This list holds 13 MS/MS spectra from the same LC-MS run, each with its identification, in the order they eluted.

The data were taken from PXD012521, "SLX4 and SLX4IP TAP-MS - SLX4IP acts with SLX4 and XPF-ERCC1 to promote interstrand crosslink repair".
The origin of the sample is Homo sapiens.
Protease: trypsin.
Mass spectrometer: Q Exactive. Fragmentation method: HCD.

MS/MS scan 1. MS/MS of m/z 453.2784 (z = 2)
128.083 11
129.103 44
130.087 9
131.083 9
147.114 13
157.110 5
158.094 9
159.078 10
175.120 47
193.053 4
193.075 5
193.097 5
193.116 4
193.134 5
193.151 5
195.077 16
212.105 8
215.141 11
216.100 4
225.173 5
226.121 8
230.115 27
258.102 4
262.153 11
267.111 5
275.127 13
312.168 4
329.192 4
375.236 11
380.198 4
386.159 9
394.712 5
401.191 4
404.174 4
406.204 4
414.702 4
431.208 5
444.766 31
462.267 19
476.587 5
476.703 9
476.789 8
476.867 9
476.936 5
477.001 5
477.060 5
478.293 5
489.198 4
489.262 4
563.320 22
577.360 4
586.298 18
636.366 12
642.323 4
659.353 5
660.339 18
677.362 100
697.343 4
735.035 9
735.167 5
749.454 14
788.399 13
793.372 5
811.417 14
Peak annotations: y1-H2O 157.110; y1-NH3 158.094; y1 175.120; y3-NH3 312.168; y3 329.192; parent-NH3 2+ 444.766; b4 478.293; b5 577.360; y6 636.366; y7 749.454
Best match: RLAHVGPR
Probability: 99%
Could also be: none close
Elemental formula: C39H68N16O9
Error: +7.4 ppm
Bond coverage: 5 of 7
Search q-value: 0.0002
Order taken from the database: A3-H4, G6-P7

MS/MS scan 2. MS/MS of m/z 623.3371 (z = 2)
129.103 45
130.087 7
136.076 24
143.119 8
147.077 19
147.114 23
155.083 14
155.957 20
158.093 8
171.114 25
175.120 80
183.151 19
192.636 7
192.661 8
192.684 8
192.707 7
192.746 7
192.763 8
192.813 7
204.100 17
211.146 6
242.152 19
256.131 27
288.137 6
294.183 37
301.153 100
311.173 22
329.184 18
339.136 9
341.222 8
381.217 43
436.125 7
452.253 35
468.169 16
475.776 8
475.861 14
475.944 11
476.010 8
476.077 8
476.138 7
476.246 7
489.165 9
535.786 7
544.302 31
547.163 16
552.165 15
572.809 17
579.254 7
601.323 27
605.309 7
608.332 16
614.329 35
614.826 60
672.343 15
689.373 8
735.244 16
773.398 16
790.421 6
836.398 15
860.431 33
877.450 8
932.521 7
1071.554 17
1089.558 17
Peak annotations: y1-NH3 158.093; y1 175.120; b3 256.131; y10-NH3 2+ 535.786; y10 2+ 544.302; y11 2+ 572.809; parent-H2O 2+ 614.329; parent-NH3 2+ 614.826; y6-NH3 672.343; y6 689.373; y7-NH3 773.398; y7 790.421; y8-NH3 860.431; y8 877.450; b11 1071.554
Best match: TGPLSTSSPSRR
Probability: 99%
Could also be: none close
Elemental formula: C50H88N18O19
Error: +9.9 ppm
Bond coverage: 7 of 11
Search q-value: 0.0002
Order taken from the database: S7-R11

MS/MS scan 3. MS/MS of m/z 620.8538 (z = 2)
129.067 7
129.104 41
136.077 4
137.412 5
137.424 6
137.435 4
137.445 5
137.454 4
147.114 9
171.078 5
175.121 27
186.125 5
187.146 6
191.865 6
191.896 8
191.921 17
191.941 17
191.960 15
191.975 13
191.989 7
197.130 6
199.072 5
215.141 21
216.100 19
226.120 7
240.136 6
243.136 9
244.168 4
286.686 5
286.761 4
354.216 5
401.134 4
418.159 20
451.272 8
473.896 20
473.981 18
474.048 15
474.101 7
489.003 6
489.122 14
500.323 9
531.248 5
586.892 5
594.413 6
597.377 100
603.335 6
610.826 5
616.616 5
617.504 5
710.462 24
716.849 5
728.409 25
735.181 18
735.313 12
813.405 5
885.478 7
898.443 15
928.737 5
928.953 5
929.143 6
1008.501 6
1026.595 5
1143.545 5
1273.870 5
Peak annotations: y1-H2O 129.104; y1 147.114; b2-NH3 199.072; b2 216.100; internal PQK 354.216; b4-NH3 401.134; b4 418.159; internal PPQK 451.272; y4 500.323; b5 531.248; y5 597.377; y6 710.462
Best match: TNSDILPPQKK
Probability: 99%
Could also be: none close
Elemental formula: C54H93N15O18
Error: +8.7 ppm
Bond coverage: 6 of 10
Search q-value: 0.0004
Order taken from the database: T1-N2, S3-D4, P8-K10

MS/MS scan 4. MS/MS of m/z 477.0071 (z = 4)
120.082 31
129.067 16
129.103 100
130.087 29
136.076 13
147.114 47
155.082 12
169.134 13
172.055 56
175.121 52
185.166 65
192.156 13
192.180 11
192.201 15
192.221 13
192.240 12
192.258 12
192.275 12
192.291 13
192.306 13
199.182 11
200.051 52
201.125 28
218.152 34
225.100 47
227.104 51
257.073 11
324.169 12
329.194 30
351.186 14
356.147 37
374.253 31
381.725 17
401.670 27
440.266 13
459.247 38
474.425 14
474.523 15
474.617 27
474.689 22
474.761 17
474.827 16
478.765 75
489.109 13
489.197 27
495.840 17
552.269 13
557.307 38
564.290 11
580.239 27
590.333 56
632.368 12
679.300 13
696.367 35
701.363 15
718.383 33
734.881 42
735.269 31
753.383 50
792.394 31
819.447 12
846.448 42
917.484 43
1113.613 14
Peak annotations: y1-H2O 129.103; y1-NH3 130.087; y1 147.114; a2 185.166; y2-NH3 201.125; y2 218.152; internal VSH 324.169; y6-NH3 2+ 351.186; internal PEE 356.147; y3 374.253; y9 2+ 459.247; internal PEEPV 552.269; y11 2+ 557.307; y5 590.333; y6-NH3 701.363; y6 718.383; y14 2+ 734.881; b7 792.394; y8 846.448; y9 917.484; y11 1113.613
Best match: LVSHPEEPVAGAQTDRAK
Probability: 99%
Could also be: none close
Elemental formula: C81H133N25O28
Error: +12.6 ppm
Bond coverage: 9 of 17
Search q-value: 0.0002
Order taken from the database: L1-H4, P5-E7, P8-V9, G11-A12, T14-D15

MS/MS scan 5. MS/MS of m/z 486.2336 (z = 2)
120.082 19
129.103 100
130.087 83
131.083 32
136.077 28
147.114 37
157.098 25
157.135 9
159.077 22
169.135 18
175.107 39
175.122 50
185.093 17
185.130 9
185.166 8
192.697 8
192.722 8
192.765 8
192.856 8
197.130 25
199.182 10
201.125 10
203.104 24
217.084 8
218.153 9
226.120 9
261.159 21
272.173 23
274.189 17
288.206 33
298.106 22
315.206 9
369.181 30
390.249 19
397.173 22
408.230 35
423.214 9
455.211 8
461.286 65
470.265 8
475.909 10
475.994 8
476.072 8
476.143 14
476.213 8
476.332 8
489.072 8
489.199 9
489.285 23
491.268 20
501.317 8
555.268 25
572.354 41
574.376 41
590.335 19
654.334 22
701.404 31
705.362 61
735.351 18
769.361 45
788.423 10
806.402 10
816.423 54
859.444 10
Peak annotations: imm F 120.082; y1-H2O 129.103; y1-NH3 130.087; y1 147.114; a2 175.107; b2-H2O 185.093; b2 203.104; y3 261.159; y4 408.230; y5-CH4SO 491.268; y5 555.268; y6-CH4SO 590.335; y6 654.334; y7-CH4SO 705.362; y7 769.361
Best match: TTDVM[+15.9949]FGGK
Probability: 99%
Could also be: none close
Elemental formula: C41H66N10O15S
Error: +9.9 ppm
Bond coverage: 6 of 8
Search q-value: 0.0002
Order taken from the database: none

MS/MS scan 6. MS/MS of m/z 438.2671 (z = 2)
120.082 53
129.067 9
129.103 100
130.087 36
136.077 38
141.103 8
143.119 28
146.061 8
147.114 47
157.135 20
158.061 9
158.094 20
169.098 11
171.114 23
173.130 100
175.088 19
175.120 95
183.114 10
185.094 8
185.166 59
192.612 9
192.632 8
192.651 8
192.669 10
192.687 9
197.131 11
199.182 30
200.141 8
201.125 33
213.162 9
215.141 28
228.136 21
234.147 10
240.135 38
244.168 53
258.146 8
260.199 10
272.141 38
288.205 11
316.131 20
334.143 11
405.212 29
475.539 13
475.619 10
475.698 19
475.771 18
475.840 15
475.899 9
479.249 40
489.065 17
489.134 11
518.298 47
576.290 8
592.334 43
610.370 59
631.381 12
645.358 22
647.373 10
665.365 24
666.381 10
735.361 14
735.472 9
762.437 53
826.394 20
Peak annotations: y1-H2O 129.103; y1-NH3 130.087; a2 143.119; y1 147.114; b2 171.114; y2 234.147; y5 479.249; y6 592.334; y8 762.437
Best match: IGLLSASSK
Probability: 99%
Could also be: none close
Elemental formula: C38H70N10O13
Error: +8.3 ppm
Bond coverage: 6 of 8
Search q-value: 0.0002
Order taken from the database: S5-S7

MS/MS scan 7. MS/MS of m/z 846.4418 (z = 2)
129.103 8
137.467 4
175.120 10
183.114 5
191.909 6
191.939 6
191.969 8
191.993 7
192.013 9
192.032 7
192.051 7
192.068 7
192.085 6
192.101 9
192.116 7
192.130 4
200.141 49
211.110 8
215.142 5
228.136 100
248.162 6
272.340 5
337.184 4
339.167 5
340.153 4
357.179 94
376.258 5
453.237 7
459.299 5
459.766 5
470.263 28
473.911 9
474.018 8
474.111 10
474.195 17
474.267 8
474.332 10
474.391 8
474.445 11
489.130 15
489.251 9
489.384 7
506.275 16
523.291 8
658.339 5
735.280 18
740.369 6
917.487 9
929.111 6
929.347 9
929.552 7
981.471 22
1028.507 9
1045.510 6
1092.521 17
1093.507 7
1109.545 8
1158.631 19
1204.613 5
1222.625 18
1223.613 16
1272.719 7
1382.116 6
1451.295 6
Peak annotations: y1-H2O 129.103; a2 200.141; b2-NH3 211.110; b2 228.136; y2 248.162; b3-H2O 339.167; b3-NH3 340.153; b3 357.179; y3 376.258; b4-NH3 453.237; b4 470.263; y4 523.291; y8 981.471; y9 1109.545; y10-H2O 1204.613; y10 1222.625
Best match: NLEILQNQTDM[+15.9949]KTK
Probability: 99%
Could also be: none close
Elemental formula: C70H122N20O26S
Error: +7.7 ppm
Bond coverage: 8 of 13
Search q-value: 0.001
Order taken from the database: N1-L2, N7-D10, T13-K14

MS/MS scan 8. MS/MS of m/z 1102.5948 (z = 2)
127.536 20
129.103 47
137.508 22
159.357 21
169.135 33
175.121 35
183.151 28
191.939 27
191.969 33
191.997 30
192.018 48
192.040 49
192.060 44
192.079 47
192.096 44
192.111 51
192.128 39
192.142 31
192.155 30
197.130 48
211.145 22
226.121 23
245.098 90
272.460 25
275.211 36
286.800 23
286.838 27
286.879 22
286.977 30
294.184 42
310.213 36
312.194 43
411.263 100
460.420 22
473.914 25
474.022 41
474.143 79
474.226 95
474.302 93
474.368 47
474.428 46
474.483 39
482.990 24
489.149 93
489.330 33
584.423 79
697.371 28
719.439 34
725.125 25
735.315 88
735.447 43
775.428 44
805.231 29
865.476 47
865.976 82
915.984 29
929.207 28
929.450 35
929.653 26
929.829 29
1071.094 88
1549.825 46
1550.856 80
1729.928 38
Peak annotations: y1-H2O 129.103; a2 169.135; b2 197.130; y2 275.211; b3 310.213; b4 411.263; y5 584.423; y13 2+ 775.428; y13 1549.825; y15-CH4SO 1729.928
Best match: VPITPM[+15.9949]PQYSIM[+15.9949]ETPVLKK
Probability: 90%
Could also be: none close
Elemental formula: C100H166N22O29S2
Error: +5.3 ppm
Bond coverage: 6 of 18
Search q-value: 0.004
Order taken from the database: V1-P2, P5-M6, P7-T14, P15-L17

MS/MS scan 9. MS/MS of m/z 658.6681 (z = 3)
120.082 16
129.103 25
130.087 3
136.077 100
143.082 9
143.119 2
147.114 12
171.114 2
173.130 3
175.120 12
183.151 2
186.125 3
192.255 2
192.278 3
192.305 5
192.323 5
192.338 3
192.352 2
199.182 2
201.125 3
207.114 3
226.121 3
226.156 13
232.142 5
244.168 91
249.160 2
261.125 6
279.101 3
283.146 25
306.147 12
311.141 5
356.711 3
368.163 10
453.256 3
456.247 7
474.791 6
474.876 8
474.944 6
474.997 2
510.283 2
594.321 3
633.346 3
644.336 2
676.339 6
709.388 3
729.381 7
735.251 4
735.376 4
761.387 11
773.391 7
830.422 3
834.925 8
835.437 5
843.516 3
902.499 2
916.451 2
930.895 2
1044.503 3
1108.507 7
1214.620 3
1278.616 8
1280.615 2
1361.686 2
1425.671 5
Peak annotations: imm F 120.082; y1-H2O 129.103; y1-NH3 130.087; imm Y 136.077; b2 143.082; internal GI-CO 143.119; y1 147.114; internal GI 171.114; internal KG 186.125; y2-H2O 226.156; y2 244.168; internal YD 279.101; internal YF-CO 283.146; b3 306.147; internal YF 311.141; internal YFG 368.163; y4 456.247; y12-CH4SO 2+ 644.336; y12 2+ 676.339; y7-CH4SO 709.388; y14 2+ 761.387; y7 773.391; y15 2+ 834.925; y16 2+ 916.451
Best match: AAYFGIYDTAKGM[+15.9949]LPDPK
Probability: 90%
Could also be: none close
Elemental formula: C91H136N20O27S
Error: +11.1 ppm
Bond coverage: 8 of 17
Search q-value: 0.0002
Order taken from the database: G5-I6, Y7-K11, G12-L14, P15-D16

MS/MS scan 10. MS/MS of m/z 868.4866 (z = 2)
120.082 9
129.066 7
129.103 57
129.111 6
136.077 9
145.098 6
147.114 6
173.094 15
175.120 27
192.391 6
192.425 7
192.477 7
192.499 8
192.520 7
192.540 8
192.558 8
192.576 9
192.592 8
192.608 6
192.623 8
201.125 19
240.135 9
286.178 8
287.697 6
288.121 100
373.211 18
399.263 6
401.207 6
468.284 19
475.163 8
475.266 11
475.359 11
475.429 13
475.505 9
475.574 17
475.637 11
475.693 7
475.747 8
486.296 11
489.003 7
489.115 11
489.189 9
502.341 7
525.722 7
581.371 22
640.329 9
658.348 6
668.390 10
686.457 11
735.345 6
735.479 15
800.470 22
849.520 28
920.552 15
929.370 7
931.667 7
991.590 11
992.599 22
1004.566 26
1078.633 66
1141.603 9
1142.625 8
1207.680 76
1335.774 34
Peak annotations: imm Y 136.077; a2 145.098; b2 173.094; y1 175.120; b3 288.121; a4 373.211; internal ALLT 399.263; b4 401.207; y4 502.341; b6-H2O 640.329; b6 658.348; y12 2+ 668.390; y6 686.457; y7 849.520; y8 920.552; y9 991.590; y10 1078.633; y11 1207.680; y12 1335.774
Best match: TADIKESAAYLALLTR
Probability: 99%
Could also be: none close
Elemental formula: C77H130N20O25
Error: +4.1 ppm
Bond coverage: 11 of 15
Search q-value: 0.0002
Order taken from the database: T1-A2, L11-A12, L13-T15

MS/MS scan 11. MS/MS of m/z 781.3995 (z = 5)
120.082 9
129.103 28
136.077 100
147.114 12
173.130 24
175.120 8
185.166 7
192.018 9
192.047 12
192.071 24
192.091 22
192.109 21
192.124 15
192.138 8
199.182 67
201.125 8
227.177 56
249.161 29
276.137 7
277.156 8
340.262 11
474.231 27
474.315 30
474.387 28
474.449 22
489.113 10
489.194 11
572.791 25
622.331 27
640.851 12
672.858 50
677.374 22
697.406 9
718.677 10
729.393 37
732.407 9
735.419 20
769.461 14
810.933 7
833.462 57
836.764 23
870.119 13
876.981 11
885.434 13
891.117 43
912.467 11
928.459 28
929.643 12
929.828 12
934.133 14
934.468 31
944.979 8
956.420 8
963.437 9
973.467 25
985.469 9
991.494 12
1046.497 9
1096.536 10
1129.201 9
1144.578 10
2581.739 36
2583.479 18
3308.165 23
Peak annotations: y1-H2O 129.103; imm Y 136.077; y1 147.114; internal SL-CO 173.130; a2 199.182; internal SL 201.125; b2 227.177; internal LY-CO 249.161; internal LY 277.156; b3 340.262; y10 2+ 572.791; y11 2+ 622.331; y12 2+ 672.858; y13 2+ 729.393; b6 732.407; y7-CH4SO 769.461; y14 2+ 810.933; y7 833.462; y22 3+ 836.764; y23 3+ 891.117; b9-H2O 973.467; b9 991.494; y19-H2O 2+ 1046.497; y10 1144.578
Best match: LILYNDGDSLQYIERDGTESYLTVSSHPNSLM[+15.9949]KK
Probability: 90%
Could also be: none close
Elemental formula: C170H268N44O59S
Error: +14.5 ppm
Bond coverage: 13 of 33
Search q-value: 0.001
Order taken from the database: Y4-D6, G7-S9, L10-Q11, I13-S20, S25-H27, P28-K33

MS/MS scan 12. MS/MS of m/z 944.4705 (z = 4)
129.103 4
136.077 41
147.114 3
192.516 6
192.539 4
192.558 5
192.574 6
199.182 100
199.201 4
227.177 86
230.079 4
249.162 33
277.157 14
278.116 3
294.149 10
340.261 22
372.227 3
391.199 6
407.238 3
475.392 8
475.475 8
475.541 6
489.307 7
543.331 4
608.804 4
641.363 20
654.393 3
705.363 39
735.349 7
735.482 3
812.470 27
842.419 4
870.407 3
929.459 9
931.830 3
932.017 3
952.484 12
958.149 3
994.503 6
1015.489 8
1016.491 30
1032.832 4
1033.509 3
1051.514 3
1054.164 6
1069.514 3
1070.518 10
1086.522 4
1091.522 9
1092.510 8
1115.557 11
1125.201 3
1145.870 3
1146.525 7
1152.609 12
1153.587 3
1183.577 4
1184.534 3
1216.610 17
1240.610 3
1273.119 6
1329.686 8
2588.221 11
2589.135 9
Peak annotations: y1-H2O 129.103; imm Y 136.077; y1 147.114; a2 199.182; b2 227.177; internal ND 230.079; internal LY-CO 249.162; internal LY 277.157; internal YN 278.116; y2 294.149; b3 340.261; internal LYN 391.199; y3 407.238; y11 2+ 608.804; y6-CH4SO 641.363; y6 705.363; y7 842.419; y8 929.459; y9-CH4SO 952.484; y9 1016.491; y19 2+ 1069.514; y29 3+ 1091.522; y10 1115.557; y30 3+ 1145.870; y11-CH4SO 1152.609; y31 3+ 1183.577; y11 1216.610; y12 1329.686
Best match: LILYNDGDSLQYIERDGTESYLTVSSHPNSLM[+15.9949]K
Probability: 90%
Could also be: none close
Elemental formula: C164H256N42O58S
Error: +11.5 ppm
Bond coverage: 14 of 32
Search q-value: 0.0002
Order taken from the database: N5-E14, R15-Y21, P28-S30

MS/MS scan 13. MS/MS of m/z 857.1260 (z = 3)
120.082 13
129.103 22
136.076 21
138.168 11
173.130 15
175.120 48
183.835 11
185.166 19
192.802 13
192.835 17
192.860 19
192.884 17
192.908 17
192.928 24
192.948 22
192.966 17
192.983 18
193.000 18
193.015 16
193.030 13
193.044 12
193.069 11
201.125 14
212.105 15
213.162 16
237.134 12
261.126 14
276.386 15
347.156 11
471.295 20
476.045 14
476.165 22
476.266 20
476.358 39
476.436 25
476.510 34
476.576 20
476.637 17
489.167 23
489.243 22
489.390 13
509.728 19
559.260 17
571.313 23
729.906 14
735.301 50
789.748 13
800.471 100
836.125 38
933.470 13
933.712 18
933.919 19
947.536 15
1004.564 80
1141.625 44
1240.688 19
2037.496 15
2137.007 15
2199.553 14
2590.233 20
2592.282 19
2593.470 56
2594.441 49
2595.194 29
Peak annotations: imm F 120.082; y1 175.120; internal EM[+15.9949]VL 489.243; b9 2+ 509.728; b10 2+ 559.260; y11 2+ 571.313; y8 800.471; y9 947.536; y10 1004.564; y11 1141.625; y12 1240.688
Best match: TSGRGPWEM[+15.9949]VLVVHGFPSSVAALR
Probability: 90%
Could also be: none close
Elemental formula: C115H181N33O32S
Error: +11.3 ppm
Bond coverage: 8 of 23
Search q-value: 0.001
Order taken from the database: T1-M9, L11-V12, P17-L23